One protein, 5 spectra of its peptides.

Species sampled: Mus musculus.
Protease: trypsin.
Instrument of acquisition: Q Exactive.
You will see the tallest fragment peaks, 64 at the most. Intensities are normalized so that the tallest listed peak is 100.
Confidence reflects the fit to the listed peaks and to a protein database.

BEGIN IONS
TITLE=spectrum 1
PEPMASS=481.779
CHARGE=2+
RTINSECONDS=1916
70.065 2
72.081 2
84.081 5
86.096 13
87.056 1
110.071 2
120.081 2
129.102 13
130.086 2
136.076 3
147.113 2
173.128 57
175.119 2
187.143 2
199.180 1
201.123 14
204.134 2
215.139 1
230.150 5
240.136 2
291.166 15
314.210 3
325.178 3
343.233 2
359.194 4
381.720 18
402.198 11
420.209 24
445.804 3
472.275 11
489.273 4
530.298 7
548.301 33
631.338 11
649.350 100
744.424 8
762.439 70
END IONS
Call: SIITKESGK
P(correct): 0.99
Assigned peaks: y6 (649.350); y7 (762.439); a2 (173.128); y5 (548.301); y4 (420.209); y7(2+) (381.720); y3 (291.166); b2 (201.123); y1-H2O (129.102); immonium L/I (86.096); internal-ITKE (472.275); y6-H2O (631.338); y4-H2O (402.198); y7-H2O (744.424); y5-H2O (530.298); internal-TK (230.150); immonium K-NH3 (84.081); internal-TKE (359.194); b3 (314.210); y6(2+) (325.178); y1 (147.113); y1-NH3 (130.086); internal-ITK (343.233); internal-IT-CO (187.143); y2 (204.134); internal-IT (215.139)

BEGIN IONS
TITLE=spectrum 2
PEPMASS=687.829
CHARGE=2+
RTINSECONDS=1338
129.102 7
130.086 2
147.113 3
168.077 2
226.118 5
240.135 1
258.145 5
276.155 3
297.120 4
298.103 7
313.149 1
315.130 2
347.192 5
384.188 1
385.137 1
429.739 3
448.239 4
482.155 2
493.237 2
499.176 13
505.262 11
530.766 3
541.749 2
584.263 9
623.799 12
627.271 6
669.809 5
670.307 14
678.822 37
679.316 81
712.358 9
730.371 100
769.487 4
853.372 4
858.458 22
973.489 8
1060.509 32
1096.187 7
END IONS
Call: QGESDKPQGTAEK
P(correct): 0.99
Assigned peaks: y7 (730.371); precursor-NH3(2+) (679.316); precursor-H2O(2+) (678.822); y8 (858.458); b5-H2O (499.176); y12(2+) (623.799); y5 (505.262); y7-H2O (712.358); internal-PQGTAE (584.263); y9 (973.489); y1-H2O (129.102); b3-NH3 (298.103); b6-H2O (627.271); y3 (347.192); internal-PQ (226.118); y2-H2O (258.145); b8-NH3 (853.372); y4 (448.239); b3-H2O (297.120); y2 (276.155); y1 (147.113); y10(2+) (530.766); y8(2+) (429.739); y1-NH3 (130.086); b2-H2O (168.077); b3 (315.130); internal-PQGT (384.188); b4-NH3 (385.137)

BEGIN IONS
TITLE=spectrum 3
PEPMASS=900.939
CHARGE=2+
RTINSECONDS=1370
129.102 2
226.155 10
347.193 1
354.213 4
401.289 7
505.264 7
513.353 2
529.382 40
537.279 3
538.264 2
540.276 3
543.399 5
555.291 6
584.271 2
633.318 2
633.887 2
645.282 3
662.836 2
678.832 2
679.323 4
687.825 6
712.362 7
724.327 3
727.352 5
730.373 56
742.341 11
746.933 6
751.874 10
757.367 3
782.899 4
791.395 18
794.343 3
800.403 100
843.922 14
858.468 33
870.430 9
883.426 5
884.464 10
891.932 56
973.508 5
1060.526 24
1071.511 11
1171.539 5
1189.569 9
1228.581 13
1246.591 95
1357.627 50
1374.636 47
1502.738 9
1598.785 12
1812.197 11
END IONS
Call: NSPKQGESDKPQGTAEK
P(correct): 0.99
Assigned peaks: y15(2+) (800.403); y12 (1246.591); y7 (730.373); precursor-H2O(2+) (891.932); y13-NH3 (1357.627); y13 (1374.636); y8 (858.468); y10 (1060.526); y15-H2O(2+) (791.395); y16(2+) (843.922); y12-H2O (1228.581); b10 (1071.511); internal-PK (226.155); y14(2+) (751.874); y14 (1502.738); y11 (1189.569); y7-H2O (712.362); y5 (505.264); b5 (555.291); y13(2+) (687.825); y9 (973.508); y11-H2O (1171.539); y13-NH3(2+) (679.323); internal-PKQ (354.213); internal-PKQGE (540.276); b7-NH3 (724.327); b5-H2O (537.279); y13-H2O(2+) (678.832); y1-H2O (129.102); internal-PQGTAE (584.271); b5-NH3 (538.264); y6 (633.318); y3 (347.193)

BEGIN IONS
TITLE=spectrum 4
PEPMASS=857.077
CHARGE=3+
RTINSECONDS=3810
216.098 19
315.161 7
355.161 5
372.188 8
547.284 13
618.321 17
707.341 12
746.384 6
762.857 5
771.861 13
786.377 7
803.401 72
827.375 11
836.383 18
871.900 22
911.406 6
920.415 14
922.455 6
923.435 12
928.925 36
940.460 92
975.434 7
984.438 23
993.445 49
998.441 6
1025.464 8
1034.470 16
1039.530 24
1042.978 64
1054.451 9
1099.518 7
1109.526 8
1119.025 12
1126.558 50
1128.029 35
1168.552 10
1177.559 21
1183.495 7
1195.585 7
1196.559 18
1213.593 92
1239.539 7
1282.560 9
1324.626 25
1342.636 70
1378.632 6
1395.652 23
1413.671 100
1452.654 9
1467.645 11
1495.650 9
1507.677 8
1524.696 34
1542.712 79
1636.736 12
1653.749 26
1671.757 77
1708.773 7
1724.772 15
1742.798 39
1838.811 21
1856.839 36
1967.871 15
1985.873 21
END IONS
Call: SQVGIVENAEEAESSVHGQAGQNTK
P(correct): 0.99
Assigned peaks: y14 (1413.671); y9 (940.460); y12 (1213.593); y15 (1542.712); y16 (1671.757); y8 (803.401); y13 (1342.636); y20(2+) (1042.978); y11 (1126.558); y19(2+) (993.445); y17 (1742.798); y18 (1856.839); y18(2+) (928.925); y22(2+) (1128.029); y15-H2O (1524.696); y16-H2O (1653.749); y13-H2O (1324.626); y10 (1039.530); y19-H2O(2+) (984.438); y14-H2O (1395.652); y17(2+) (871.900); y23(2+) (1177.559); y19 (1985.873); b2 (216.098); y16(2+) (836.383); y12-NH3 (1196.559); y6 (618.321); y20-NH3(2+) (1034.470); y19-H2O (1967.871); y17-H2O (1724.772); y18-NH3(2+) (920.415); y15(2+) (771.861); y5 (547.284); y22-H2O(2+) (1119.025); y14(2+) (707.341); y9-NH3 (923.435); y16-H2O(2+) (827.375); y23-H2O(2+) (1168.552); b4 (372.188); y11-NH3 (1109.526); y21(2+) (1099.518); y8-NH3 (786.377); y12-H2O (1195.585); y9-H2O (922.455); y7 (746.384); b4-NH3 (355.161); y15-H2O(2+) (762.857)

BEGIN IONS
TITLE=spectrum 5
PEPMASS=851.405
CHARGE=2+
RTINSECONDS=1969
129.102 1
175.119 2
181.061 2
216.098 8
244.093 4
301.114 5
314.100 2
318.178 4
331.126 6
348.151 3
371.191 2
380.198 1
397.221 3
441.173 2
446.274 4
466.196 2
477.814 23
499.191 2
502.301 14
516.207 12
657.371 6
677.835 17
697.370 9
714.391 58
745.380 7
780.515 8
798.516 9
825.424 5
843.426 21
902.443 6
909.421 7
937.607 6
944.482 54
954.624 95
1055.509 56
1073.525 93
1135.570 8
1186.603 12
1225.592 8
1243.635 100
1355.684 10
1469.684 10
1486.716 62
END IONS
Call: SQDQGIETEGPNKGNK
P(correct): 0.99
Assigned peaks: y12 (1243.635); y10 (1073.525); y14 (1486.716); y7 (714.391); y10-H2O (1055.509); y9 (944.482); y13-NH3(2+) (677.835); y11 (1186.603); b5 (516.207); y14-NH3 (1469.684); y7-NH3 (697.370); b2 (216.098); b3 (331.126); y6 (657.371); internal-DQG (301.114); y8-H2O (825.424); y3 (318.178); internal-QD (244.093); y4 (446.274); internal-GPNK (397.221); b3-NH3 (314.100); b4-H2O (441.173); y1-H2O (129.102)

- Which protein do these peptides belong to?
  Dentin sialophosphoprotein (Dspp, P97399).

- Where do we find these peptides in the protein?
  SQVGIVENAEEAESSVHGQAGQNTK (138-162), SQDQGIETEGPNKGNK (359-374), SIITKESGK (375-383), NSPKQGESDKPQGTAEK (402-418), QGESDKPQGTAEK (406-418).

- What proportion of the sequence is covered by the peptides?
  The coverage comes to 67 of 934 residues, or 7%.